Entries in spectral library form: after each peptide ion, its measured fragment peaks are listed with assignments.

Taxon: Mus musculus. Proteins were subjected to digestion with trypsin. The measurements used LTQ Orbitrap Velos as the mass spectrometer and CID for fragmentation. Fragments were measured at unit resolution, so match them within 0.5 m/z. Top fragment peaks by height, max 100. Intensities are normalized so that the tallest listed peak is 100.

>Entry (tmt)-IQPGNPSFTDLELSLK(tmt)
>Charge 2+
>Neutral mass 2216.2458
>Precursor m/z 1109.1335
  (343.2) 16 <b1>
  (376.3) 20 <y1>
  (471.3) 64 <b2>
  (576.3) 19 <y3>
  (625.6) 14
  (689.5) 23 <y4>
  (739.4) 63 <b5>
  (740.3) 18 <b5 isotope>
  (774.4) 16
  (775.5) 19
  (818.5) 20 <y5>
  (873.9) 15
  (876.5) 10
  (921.3) 16
  (929.0) 40 <y15-18^2>
  (931.5) 53 <y6>
  (932.6) 17 <y6 isotope>
  (988.5) 15
  (1029.2) 36
  (1030.4) 17
  (1031.8) 22
  (1033.5) 13
  (1037.5) 29
  (1038.4) 15
  (1040.3) 19
  (1041.3) 10
  (1042.6) 21 <a8>
  (1046.6) 28 <y7>
  (1047.7) 10 <y7 isotope>
  (1055.9) 11
  (1057.9) 14
  (1060.5) 31
  (1061.6) 13
  (1063.4) 12
  (1069.4) 10
  (1070.5) 19 <b8>
  (1071.2) 12
  (1072.1) 15
  (1072.9) 37
  (1073.8) 16
  (1076.9) 14
  (1077.7) 28
  (1082.6) 11
  (1084.9) 13
  (1086.5) 26
  (1087.3) 25
  (1088.2) 29
  (1092.5) 54
  (1093.6) 12
  (1097.3) 20
  (1098.1) 17
  (1100.2) 35 <parent-18^2>
  (1128.0) 17
  (1140.0) 12
  (1147.7) 16 <y8>
  (1153.2) 10
  (1159.8) 15
  (1171.6) 11 <b9>
  (1172.6) 11
  (1173.7) 14
  (1174.8) 12
  (1182.9) 11
  (1184.4) 10
  (1196.2) 13
  (1203.3) 15
  (1204.2) 14
  (1217.9) 12
  (1223.3) 13
  (1228.4) 12
  (1242.8) 18
  (1266.3) 22
  (1267.1) 15
  (1272.6) 13
  (1284.6) 16
  (1286.6) 52 <b10>
  (1287.6) 19 <b10 isotope>
  (1288.6) 15
  (1294.2) 10
  (1299.6) 12
  (1304.8) 11
  (1319.6) 10
  (1340.9) 10
  (1346.6) 13
  (1364.0) 11
  (1382.7) 10 <b11-17>
  (1394.3) 11
  (1399.9) 14
  (1415.6) 10
  (1478.7) 90 <y11>
  (1479.8) 28 <y11 isotope>
  (1480.8) 18
  (1525.3) 11
  (1528.7) 30 <b12>
  (1584.1) 11
  (1641.7) 20 <b13>
  (1746.9) 100 <y14>
  (1747.9) 29 <y14 isotope>
  (1748.7) 24
  (1841.8) 12
  (1857.7) 12
Match probability: 0.99

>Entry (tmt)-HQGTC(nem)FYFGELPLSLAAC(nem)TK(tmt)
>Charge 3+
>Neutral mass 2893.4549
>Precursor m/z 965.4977
  (376.4) 12 <y1>
  (433.3) 17
  (434.4) 11
  (484.3) 11
  (596.4) 13 <b7^2>
  (629.6) 17
  (656.4) 15
  (705.3) 38 <y3>
  (706.4) 16 <y3 isotope>
  (763.0) 88 <b10^2>
  (763.9) 17
  (776.4) 38 <y4>
  (777.4) 17 <y4 isotope>
  (819.6) 67 <b11^2>
  (820.5) 25
  (841.4) 21
  (842.5) 19
  (843.5) 12
  (846.6) 13
  (847.4) 32 <y5>
  (848.5) 16 <y5 isotope>
  (856.5) 36
  (857.5) 32
  (858.5) 21
  (868.2) 14 <b12^2>
  (869.6) 32
  (870.7) 32
  (871.6) 37
  (872.6) 15
  (873.4) 17
  (896.8) 11
  (906.0) 14
  (924.1) 15
  (924.9) 16 <b13^2 or y14-18^2>
  (928.7) 13
  (931.6) 22
  (934.1) 24 <y14^2>
  (939.6) 24
  (940.6) 10
  (941.5) 11
  (947.6) 28
  (951.7) 12
  (952.9) 13
  (953.8) 18
  (955.0) 18
  (956.7) 16
  (957.4) 12
  (958.6) 20
  (1004.7) 11
  (1013.4) 10
  (1015.7) 64 <b15-18^2>
  (1016.5) 15
  (1022.3) 13
  (1023.6) 23
  (1024.7) 15
  (1026.7) 18
  (1027.5) 64
  (1041.5) 11
  (1042.3) 9
  (1047.6) 13 <y7>
  (1052.6) 16
  (1058.6) 15
  (1059.8) 54 <b16^2>
  (1060.5) 100
  (1061.6) 30
  (1062.6) 12
  (1070.7) 9
  (1071.5) 10
  (1073.4) 21
  (1074.5) 17
  (1075.7) 12
  (1081.5) 12
  (1085.9) 10
  (1095.8) 71 <b17^2>
  (1096.5) 26
  (1110.8) 24
  (1111.6) 14
  (1114.9) 12
  (1126.4) 15
  (1129.6) 10
  (1146.9) 11
  (1149.0) 18
  (1169.6) 14
  (1171.1) 16
  (1171.9) 16
  (1196.2) 14
  (1205.6) 22
  (1206.8) 13
  (1208.9) 15
  (1210.0) 46 <b18^2>
  (1257.6) 40 <y9>
  (1258.6) 42
  (1259.7) 12
  (1260.5) 37 <b19^2>
  (1286.5) 11
  (1367.8) 10
  (1369.9) 9
  (1370.9) 14 <y10>
  (1637.7) 18 <b11>
  (1638.6) 11 <b11 isotope>
Match probability: 0.99